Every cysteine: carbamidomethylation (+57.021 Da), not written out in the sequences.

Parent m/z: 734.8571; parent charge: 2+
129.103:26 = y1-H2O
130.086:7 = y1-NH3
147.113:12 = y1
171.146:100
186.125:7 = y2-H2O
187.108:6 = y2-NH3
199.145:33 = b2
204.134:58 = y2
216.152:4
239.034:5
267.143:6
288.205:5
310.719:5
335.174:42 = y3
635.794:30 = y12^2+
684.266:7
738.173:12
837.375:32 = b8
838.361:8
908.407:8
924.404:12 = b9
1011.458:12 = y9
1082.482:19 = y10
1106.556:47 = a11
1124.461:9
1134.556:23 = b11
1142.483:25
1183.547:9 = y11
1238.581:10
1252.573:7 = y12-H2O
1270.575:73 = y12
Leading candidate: VVSTANQDSPLMGK and a sodium ion in place of a proton (+21.982 Da), position not fixed by the fragments (0.90)
Measured neutral mass: 1467.700 Da

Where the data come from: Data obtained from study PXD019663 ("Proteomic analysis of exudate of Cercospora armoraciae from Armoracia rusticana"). Organism: Cercospora armoraciae. Recorded for this sample: material: hyphal exudate droplets; medium: potato dextrose agar; time: 20 days growth. Digested with trypsin. The mass spectrometer was Orbitrap Fusion Lumos.